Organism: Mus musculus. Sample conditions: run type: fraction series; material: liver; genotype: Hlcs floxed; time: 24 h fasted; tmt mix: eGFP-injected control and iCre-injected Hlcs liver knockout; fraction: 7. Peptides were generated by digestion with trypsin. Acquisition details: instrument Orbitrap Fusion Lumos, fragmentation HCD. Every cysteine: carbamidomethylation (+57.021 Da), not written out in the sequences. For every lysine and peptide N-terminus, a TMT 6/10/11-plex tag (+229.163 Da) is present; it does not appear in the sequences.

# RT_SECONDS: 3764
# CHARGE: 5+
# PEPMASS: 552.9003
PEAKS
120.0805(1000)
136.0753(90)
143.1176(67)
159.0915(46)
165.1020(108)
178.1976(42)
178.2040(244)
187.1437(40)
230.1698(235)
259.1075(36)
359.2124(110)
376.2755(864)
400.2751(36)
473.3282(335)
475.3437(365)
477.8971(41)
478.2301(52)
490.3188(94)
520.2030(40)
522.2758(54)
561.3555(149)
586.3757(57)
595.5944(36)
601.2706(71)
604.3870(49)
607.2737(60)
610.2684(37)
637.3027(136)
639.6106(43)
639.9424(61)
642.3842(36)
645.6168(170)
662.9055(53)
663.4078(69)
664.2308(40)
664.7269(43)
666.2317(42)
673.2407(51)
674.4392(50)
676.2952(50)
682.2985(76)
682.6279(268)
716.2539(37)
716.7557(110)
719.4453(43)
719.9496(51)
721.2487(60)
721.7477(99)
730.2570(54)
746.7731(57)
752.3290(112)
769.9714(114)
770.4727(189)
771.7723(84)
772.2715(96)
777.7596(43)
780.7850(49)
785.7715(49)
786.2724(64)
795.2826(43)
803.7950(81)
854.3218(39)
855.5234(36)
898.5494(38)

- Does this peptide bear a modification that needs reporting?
  Nope.

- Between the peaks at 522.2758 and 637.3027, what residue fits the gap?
  The residue matching the gap of 115.0269 is aspartate (D), residue mass 115.0269.

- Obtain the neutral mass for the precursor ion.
  Applying (m/z − 1.00728) × 5 yields 2759.465 Da.

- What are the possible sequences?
  1. EYDDNGEGITIFRPLHLANK	0.99

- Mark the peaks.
  y1: 376.28
y2: 490.32
y3: 561.36
y4: 674.44
y9²⁺: 662.91
y10²⁺: 719.45
y11²⁺: 769.97
b1: 359.21
b2: 522.28
b3: 637.30
b4: 752.33
F immonium: 120.08
Y immonium: 136.08
tag ion: 230.17
y9²⁺+i: 663.41
y10²⁺+i: 719.95
y11²⁺+i: 770.47

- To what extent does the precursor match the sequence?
  Error +0.1 ppm vs. calculated m/z 552.9002.

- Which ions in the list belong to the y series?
  y1, y2, y3, y4, y9, y10 and y11.

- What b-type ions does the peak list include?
  b1, b2, b3 and b4.

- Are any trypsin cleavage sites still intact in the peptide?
  None.